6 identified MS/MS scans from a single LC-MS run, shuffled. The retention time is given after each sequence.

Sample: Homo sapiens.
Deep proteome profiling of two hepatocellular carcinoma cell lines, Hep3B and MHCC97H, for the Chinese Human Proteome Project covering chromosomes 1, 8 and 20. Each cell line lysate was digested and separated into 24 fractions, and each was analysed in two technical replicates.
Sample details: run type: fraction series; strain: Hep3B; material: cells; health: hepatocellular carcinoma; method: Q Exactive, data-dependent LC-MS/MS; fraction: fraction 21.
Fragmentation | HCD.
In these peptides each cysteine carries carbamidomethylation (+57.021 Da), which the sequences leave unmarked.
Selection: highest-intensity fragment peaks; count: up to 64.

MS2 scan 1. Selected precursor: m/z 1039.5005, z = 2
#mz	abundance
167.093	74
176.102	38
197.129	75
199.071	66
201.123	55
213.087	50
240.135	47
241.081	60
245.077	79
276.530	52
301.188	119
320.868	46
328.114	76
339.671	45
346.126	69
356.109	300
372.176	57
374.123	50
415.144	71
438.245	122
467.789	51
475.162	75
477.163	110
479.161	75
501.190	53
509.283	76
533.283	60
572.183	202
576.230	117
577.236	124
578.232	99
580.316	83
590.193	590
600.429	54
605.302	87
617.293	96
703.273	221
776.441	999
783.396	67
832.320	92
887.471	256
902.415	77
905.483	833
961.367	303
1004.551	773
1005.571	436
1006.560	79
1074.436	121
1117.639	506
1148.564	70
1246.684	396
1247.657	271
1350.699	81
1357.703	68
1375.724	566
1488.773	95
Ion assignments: y3 301.188, y4 438.245, y5 509.283, y6 580.316, y8 776.441, y9 905.483, y10 1004.551, y11 1117.639, y12 1246.684, y13 1375.724, b3 346.126, b4 475.162, b5 590.193, b6 703.273, b7 832.320, b8 961.367, b9 1074.436, y9-H2O 887.471, y13-H2O 1357.703, b2-H2O 241.081, b3-H2O 328.114, b5-H2O 572.183, int(PV) 197.129, int(ED) 245.077, int(IEE) 372.176, int(PVAAHG) 533.283
Candidate: (ac)-DTSEDIEELVEPVAAHGPK (firm, 99%)
RT: 30.7 min

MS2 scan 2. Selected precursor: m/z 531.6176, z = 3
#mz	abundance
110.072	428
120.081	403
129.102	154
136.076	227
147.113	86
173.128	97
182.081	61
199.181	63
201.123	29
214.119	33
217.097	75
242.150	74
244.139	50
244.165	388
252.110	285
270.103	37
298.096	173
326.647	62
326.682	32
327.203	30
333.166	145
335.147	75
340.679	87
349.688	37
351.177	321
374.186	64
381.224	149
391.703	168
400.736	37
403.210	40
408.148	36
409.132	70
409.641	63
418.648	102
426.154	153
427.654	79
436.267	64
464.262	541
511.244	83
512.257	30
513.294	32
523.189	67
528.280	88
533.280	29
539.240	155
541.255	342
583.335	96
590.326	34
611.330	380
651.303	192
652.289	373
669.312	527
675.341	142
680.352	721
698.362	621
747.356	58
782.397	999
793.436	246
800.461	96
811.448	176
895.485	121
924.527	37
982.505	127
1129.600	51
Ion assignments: y1 147.113, y2 244.165, y3 381.224, y4 541.255, y5 669.312, y6 782.397, y6++ 391.703, y7 895.485, y8 982.505, b2 252.110, b3 351.177, b4 464.262, b5 611.330, b6 698.362, b6++ 349.688, b7 811.448, b8 924.527, b11++ 675.341, y1-H2O 129.102, y5-NH3 652.289, y5-NH3++ 326.647, b3-H2O 333.166, b6-H2O 680.352, b6-H2O++ 340.679, b7-H2O 793.436, a4 436.267, a5 583.335, int(SI-CO) 173.128, int(SI) 201.123, int(NV) 214.119, int(LQ) 242.150, int(CH-CO) 270.103, int(CH) 298.096, int(NVL) 327.203, int(QCH) 426.154, int(LQCH) 539.240, immonium H 110.072, immonium F 120.081
Candidate: HNVLFSILQCHPK (firm, 99%)
RT: 26.0 min

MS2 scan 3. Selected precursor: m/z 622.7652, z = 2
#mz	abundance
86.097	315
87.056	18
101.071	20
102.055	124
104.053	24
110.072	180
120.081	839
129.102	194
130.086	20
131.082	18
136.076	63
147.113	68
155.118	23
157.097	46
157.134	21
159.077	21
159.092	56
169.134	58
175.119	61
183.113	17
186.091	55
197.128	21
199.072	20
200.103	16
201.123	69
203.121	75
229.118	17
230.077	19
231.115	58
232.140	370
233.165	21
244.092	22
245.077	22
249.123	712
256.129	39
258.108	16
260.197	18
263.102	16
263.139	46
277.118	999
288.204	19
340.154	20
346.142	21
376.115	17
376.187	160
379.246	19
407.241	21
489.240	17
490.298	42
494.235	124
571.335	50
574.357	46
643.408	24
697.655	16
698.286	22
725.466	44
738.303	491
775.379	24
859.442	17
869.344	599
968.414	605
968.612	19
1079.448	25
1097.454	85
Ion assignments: y1 175.119, y2 232.140, y4 494.235, y6 738.303, y7 869.344, y8 968.414, y9 1097.454, b2 277.118, b3 376.187, y9-H2O 1079.448, a2 249.123, int(EV-CO) 201.123, int(VM-CO) 203.121, int(EV) 229.118, int(VM) 231.115, int(DE) 245.077, int(FD) 263.102, int(VMD) 346.142, int(MDE) 376.115, immonium E 102.055, immonium M 104.053, immonium F 120.081
Candidate: FEVMDEFDGR (firm, 99%)
RT: 26.9 min

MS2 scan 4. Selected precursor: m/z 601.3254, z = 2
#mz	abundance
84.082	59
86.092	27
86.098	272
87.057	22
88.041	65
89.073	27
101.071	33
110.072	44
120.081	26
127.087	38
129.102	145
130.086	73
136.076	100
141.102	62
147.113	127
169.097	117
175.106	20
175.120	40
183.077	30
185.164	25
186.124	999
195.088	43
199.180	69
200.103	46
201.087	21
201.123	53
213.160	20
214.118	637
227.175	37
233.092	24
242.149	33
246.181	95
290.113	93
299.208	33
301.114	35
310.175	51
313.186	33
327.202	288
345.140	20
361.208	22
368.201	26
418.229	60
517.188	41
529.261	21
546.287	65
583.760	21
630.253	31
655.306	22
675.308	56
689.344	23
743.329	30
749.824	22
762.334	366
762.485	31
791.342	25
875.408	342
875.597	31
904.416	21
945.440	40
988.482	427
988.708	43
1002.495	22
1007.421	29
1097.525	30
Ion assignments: y1 147.113, y2 246.181, y3 361.208, y4 418.229, y5 546.287, b2 214.118, b3 327.202, y1-H2O 129.102, y1-NH3 130.086, y5-NH3 529.261, b3-NH3 310.175, a2 186.124, a3 299.208, int(VL-CO) 185.164, int(LL-CO) 199.180, int(LS) 201.123, int(VL) 213.160, int(LL) 227.175, int(QGD) 301.114, int(SEQ) 345.140, immonium L/I 86.098, immonium Q 101.071
Candidate: NVLLSEQGDVK (firm, 99%)
RT: 18.1 min

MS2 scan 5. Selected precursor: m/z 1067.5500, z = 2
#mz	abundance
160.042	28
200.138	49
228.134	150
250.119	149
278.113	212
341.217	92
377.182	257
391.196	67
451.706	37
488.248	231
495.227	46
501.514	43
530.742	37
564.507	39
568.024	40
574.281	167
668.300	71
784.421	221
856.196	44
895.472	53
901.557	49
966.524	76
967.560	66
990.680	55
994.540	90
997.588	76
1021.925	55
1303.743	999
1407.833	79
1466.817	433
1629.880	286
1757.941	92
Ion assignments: y3 391.196, y4 488.248, y7 895.472, y8 994.540, y11 1303.743, y12 1466.817, y13 1629.880, y14 1757.941, b2 278.113, b3 377.182, b5 668.300, a2 250.119, int(VQ-CO) 200.138, int(VQ) 228.134
Candidate: NYVQYYPIVVFFIPESR (firm, 99%)
RT: 42.4 min

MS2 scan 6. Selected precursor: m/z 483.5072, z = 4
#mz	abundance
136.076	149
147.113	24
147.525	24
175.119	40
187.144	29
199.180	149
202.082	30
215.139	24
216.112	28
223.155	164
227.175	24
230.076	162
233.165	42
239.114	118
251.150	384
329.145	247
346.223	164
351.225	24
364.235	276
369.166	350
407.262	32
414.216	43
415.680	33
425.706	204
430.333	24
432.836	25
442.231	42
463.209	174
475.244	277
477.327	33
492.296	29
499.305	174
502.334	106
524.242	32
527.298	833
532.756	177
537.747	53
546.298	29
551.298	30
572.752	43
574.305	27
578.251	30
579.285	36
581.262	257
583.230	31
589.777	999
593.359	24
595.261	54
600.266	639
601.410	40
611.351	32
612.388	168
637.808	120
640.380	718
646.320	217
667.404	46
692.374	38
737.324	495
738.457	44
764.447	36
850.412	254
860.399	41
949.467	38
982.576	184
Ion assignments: y1 175.119, y3 463.209, y4 600.266, y5 737.324, y5++ 369.166, y6 850.412, y6++ 425.706, y7++ 475.244, y8++ 532.756, y9++ 589.777, y10++ 646.320, b2 251.150, b3 364.235, b4 527.298, b5 640.380, y8-NH3++ 524.242, y9-NH3++ 581.262, y10-NH3++ 637.808, b3-H2O 346.223, a2 223.155, a4 499.305, a5 612.388, int(LI-CO) 199.180, int(ND-CO) 202.082, int(LI) 227.175, int(ND) 230.076, int(NDV) 329.145, int(INDV) 442.231, immonium Y 136.076
Candidate: HLIYLINDVLHHCQR (firm, 99%)
RT: 27.2 min